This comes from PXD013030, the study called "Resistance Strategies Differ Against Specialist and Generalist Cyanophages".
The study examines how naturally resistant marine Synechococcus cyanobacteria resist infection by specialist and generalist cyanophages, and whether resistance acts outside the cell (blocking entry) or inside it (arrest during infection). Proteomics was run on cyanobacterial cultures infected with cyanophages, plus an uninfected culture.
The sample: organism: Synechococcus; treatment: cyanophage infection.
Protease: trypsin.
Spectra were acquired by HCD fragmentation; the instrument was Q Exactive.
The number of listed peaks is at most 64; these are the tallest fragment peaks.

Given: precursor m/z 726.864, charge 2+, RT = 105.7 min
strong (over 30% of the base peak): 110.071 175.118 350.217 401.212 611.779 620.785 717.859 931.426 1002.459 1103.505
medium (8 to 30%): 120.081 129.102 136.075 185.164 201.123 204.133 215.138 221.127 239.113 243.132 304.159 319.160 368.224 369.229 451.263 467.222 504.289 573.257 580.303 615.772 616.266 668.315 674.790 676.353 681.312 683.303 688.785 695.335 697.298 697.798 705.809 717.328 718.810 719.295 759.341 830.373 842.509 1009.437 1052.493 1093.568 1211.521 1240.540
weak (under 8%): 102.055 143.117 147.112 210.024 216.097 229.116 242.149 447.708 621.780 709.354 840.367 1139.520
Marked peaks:
175.12: y1 +R
304.16: y2 +E
401.21: y3 +P
573.26: y5 +GD
759.34: y6 +W
830.37: y7 +A
931.43: y8 +T
1002.46: y9 +A
1103.51: y10 +T
620.79: y11^2 +H
350.22: b3 +VIH
451.26: b4 +T
611.78: y11-H2O^2
504.29: b5-H2O
185.16: a2
717.86: precursor-H2O^2
239.11: int(HT)
102.06: imm E
110.07: imm H
Best candidate: VIHTATAWGDPER 0.99
PTMs: none
Elemental formula: C64H97N19O20
Backbone bonds with an ion: 10 of 12
Neutral mass: 1451.713 Da